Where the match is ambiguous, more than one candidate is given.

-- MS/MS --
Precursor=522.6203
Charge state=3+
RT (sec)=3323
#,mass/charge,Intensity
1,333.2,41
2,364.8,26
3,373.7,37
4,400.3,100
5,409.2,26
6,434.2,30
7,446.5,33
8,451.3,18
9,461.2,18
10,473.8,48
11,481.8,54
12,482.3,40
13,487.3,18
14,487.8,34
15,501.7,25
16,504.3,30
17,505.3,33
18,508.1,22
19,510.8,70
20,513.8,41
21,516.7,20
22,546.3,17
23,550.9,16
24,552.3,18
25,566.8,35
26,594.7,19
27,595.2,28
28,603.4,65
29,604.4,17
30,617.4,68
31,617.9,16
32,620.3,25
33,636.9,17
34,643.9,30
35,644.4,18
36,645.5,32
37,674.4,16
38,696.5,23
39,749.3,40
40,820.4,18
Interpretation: (tmtpro)-LQVTAEDATGTR, firm
Mods: a TMTpro tag on the N-terminus; Elemental formula: C59[13C]7H113N17[15N]2O24; Calculated mass: 1564.8381 Da; Intensity explained: 42%; Bonds covered: 9 of 11; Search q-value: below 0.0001; Species: Streptomyces formicae; Precursor neutral mass: 1564.839 Da; Order taken from the database: L1-Q2, G10-T11
Ion assignments:
y3 333.2
y4 434.2
y9^2 461.2
b6^2 473.8
y5 505.3
y10^2 510.8
p-H2O^3 516.7
b2 546.3
b8^2 566.8
a3 or b9^2 617.4
y6 620.3
b10-H2O^2 636.9
b3 645.5
b11^2 696.5
y7 749.3
y8 820.4

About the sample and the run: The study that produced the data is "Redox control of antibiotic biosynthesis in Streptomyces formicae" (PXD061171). Sample from Streptomyces formicae. Experimental condition: material: whole-cell biomass; medium: SFM agar; time: 5 days growth. The proteins were cleaved with trypsin. MS/MS on Orbitrap Eclipse, fragmentation by CID. Fragment m/z values are accurate only to about 0.5.